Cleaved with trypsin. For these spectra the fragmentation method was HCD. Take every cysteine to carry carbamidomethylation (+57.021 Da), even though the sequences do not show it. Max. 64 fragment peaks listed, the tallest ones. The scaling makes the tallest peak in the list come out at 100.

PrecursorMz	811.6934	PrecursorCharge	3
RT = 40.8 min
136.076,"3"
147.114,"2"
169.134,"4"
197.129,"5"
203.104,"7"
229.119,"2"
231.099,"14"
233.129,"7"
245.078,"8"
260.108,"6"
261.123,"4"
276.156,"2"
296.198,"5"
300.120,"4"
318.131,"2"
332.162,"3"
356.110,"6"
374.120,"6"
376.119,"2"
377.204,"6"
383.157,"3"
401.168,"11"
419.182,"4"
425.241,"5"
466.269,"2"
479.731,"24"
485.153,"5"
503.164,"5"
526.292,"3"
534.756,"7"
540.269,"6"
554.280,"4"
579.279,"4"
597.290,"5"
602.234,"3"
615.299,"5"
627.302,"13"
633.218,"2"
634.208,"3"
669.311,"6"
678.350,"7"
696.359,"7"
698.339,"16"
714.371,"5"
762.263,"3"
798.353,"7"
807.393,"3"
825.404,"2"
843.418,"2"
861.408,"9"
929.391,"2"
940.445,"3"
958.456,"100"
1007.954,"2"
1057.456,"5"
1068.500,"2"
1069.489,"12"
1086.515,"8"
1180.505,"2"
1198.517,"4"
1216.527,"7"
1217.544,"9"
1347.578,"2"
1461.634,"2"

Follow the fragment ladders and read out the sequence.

The precursor at m/z 811.6934 with charge 3+ has a neutral mass of 2432.058 Da.

The y ladder begins at 19.018 (water plus a proton) and is read from the C-terminus:
y1 147.114: +128.096 = K
y2 276.156: +129.042 = E
y3 377.204: +101.048 = T
y4 540.269: +163.065 = Y
y5 627.302: +87.033 = S
y6 698.339: +71.037 = A
y7 861.408: +163.069 = Y
y8 958.456: +97.048 = P
y9 1086.515: +128.059 = Q
y ion 1461.634: +375.119 = residues not identified by this step
Last y ion to whole peptide (MH+): 971.43 = residues not identified by this step

b ions in order from the N-terminus, measured from a proton (1.007):
b2 231.099: +230.092 = tentatively E + T, or M + V, order unknown
b3 318.131: +87.032 = S
b4 419.182: +101.051 = T
b6 615.299: +196.117 = tentatively P + V, order unknown
b7 714.371: +99.072 = V
b8 843.418: +129.047 = E
b ion 1216.527: +373.109 = residues not identified by this step
b ion 1347.578: +131.051 = M

Given the precursor mass, the b ion at 843.418 and the y ion at 1461.634 break bonds that are 129.02 apart: E
Given the precursor mass, the b ion at 1216.527 and the y ion at 1461.634 break bonds that are 244.09 apart: tentatively D + E, or M(+15.99) + P, order unknown

Sequence with mass gaps: (230.092 Da)ST(196.117 Da)VEE(244.09 Da)MQPYASYTEK.

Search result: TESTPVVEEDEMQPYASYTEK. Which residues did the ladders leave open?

- TE: calculated 230.090, observed 230.092
- PV: calculated 196.121, observed 196.117
- DE: calculated 244.070, observed 244.09
Peptide mass: 2432.058 Da (calculated).

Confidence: 99%
Peak assignments: 136.076 (imm Y), 147.114 (y1), 169.134 (internal PV-CO), 197.129 (internal PV), 203.104 (a2), 229.119 (internal VE), 231.099 (b2), 233.129 (internal PY-CO), 245.078 (internal ED), 260.108 (internal MQ), 261.123 (internal PY), 276.156 (y2), 296.198 (internal PVV), 300.120 (b3-H2O), 318.131 (b3), 332.162 (internal PYA), 356.110 (internal EED-H2O), 374.120 (internal EED), 376.119 (internal DEM), 377.204 (y3), 401.168 (b4-H2O), 419.182 (b4), 425.241 (internal PVVE), 479.731 (y8 2+), 503.164 (internal EEDE), 534.756 (y9-H2O 2+), 540.269 (y4), 597.290 (b6-H2O), 615.299 (b6), 627.302 (y5), 669.311 (internal PVVEED), 696.359 (b7-H2O), 698.339 (y6), 714.371 (b7), 825.404 (b8-H2O), 843.418 (b8), 861.408 (y7), 940.445 (y8-H2O), 958.456 (y8), 1007.954 (y17 2+), 1068.500 (y9-H2O), 1086.515 (y9), 1198.517 (b11-H2O), 1216.527 (b11), 1347.578 (b12), 1461.634 (y12)